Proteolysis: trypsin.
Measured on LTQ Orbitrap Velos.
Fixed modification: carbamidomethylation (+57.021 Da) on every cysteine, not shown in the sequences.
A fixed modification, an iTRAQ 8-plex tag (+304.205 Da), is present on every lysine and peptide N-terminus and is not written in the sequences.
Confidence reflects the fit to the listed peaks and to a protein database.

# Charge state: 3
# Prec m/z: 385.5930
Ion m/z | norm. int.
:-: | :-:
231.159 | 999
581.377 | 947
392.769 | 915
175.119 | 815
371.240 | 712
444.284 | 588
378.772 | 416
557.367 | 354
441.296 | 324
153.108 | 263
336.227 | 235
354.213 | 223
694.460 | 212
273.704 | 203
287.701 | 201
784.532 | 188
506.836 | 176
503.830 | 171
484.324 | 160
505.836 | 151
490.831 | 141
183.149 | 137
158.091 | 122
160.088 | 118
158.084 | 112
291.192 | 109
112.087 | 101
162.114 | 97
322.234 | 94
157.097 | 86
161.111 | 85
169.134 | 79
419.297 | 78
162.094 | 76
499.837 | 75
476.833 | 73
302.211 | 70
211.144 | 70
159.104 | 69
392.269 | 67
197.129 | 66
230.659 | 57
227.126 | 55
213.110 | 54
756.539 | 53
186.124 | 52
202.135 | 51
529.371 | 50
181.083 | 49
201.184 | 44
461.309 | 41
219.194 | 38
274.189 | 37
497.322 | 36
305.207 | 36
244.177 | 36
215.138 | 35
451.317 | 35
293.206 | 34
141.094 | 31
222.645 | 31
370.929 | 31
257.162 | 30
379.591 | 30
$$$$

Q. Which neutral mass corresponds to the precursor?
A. It comes to 1153.757 Da, via (m/z − 1.00728) × 3.

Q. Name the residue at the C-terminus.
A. Arginine [R].

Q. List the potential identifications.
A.
  RIPLPVR	99%

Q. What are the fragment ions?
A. {"immonium R-NH3": 112.09, "y(1)-NH3": 158.09, "y(4)^3": 162.11, "int(PV-CO)": 169.13, "y(1)": 175.12, "int(IP-CO)": 183.15, "y(3)^2": 186.12, "int(PV)": 197.13, "int(IP)": 211.14, "b(1)^2": 231.16, "y(2)-NH3": 257.16, "y(2)": 274.19, "b(2)^2": 287.70, "y(5)^2": 291.19, "b(3)^2": 336.23, "y(3)-NH3": 354.21, "y(3)": 371.24, "p-H2O^3": 379.59, "b(4)^2": 392.77, "b(5)^2": 441.30, "b(1)": 461.31, "y(4)": 484.32, "b(6)^2": 490.83, "b(2)-NH3": 557.37, "y(5)": 581.38, "y(6)": 694.46, "a(4)": 756.54, "b(4)": 784.53}